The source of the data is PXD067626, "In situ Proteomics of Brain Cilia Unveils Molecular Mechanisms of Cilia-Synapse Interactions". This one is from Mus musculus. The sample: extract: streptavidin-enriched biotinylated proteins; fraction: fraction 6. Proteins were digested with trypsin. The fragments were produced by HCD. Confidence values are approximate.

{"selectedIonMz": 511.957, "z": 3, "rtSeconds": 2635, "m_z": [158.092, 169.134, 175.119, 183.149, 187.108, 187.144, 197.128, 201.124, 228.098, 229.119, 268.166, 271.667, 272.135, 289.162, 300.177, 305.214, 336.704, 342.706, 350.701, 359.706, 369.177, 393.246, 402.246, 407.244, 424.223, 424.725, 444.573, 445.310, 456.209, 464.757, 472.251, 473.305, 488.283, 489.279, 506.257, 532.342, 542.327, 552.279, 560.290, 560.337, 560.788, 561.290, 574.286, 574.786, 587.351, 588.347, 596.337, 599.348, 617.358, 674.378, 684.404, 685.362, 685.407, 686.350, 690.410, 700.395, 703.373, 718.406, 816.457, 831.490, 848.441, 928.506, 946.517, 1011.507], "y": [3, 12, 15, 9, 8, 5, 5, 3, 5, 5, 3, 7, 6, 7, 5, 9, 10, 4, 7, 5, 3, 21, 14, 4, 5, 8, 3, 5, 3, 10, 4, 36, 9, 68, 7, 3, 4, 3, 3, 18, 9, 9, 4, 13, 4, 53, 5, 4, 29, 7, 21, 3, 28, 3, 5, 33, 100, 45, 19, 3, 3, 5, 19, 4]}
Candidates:
1) (+304.21)-PASGTLDVSLNR, 99%
Theoretical neutral mass: 1532.8483 Da
Backbone bonds with an ion: 10 of 11
Stretches of unproven order: P1-A2
Labelled peaks:
y1-NH3+	158.09
y1+	175.12
int. VS	187.11
int. SL	201.12
int. LD	229.12
y2-NH3+	272.14
y2+	289.16
tag ion	305.21
y3+	402.25
a2+	445.31
y4-NH3+	472.25
b2+	473.31
y4+	489.28
a3+	532.34
b3-H2O+	542.33
b3+	560.34
y5+	588.35
b4-H2O+	599.35
b4+	617.36
y6-H2O+	685.36
y6-NH3+	686.35
a5+	690.41
b5-H2O+	700.40
y6+	703.37
b5+	718.41
y7+	816.46
b6+	831.49
b7-H2O+	928.51
b7+	946.52